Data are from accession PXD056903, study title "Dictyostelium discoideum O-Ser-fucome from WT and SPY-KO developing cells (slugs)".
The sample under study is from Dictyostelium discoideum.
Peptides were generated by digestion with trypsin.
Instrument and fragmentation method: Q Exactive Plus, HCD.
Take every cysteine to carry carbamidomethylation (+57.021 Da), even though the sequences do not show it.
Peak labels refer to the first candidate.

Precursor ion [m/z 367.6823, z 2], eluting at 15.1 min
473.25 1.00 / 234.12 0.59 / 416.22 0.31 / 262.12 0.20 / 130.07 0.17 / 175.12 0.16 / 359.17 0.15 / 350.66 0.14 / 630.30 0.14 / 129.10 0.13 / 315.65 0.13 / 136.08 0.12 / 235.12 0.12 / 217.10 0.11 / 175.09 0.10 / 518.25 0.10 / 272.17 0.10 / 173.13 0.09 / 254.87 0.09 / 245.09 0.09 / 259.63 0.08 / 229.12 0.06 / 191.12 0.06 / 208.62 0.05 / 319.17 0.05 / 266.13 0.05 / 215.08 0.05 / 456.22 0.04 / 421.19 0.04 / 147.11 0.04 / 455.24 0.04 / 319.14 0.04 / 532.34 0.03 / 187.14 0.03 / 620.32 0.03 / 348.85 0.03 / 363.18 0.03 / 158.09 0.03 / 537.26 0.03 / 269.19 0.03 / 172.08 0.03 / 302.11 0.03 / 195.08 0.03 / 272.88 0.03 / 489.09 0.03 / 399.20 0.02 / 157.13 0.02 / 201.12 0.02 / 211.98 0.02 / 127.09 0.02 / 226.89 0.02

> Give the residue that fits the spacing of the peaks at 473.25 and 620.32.
Gap of 147.07 observed, consistent with residue mass 147.07 for phenylalanine (F).

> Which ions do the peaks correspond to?
m/z 175.12: y1
m/z 319.17: y3
m/z 416.22: y4
m/z 208.62: y4^2+
m/z 473.25: y5
m/z 620.32: y6
m/z 262.12: b2
m/z 319.14: b3
m/z 158.09: y1-NH3
m/z 399.20: y4-NH3
m/z 455.24: y5-H2O
m/z 456.22: y5-NH3
m/z 245.09: b2-NH3
m/z 302.11: b3-NH3
m/z 234.12: a2
m/z 359.17: precursor-NH3^2+

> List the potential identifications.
{"NFGPGSR": "99%"}

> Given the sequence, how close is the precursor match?
Expected m/z 367.6826; deviation -0.9 ppm.

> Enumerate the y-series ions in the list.
y1, y3, y4, y5 and y6.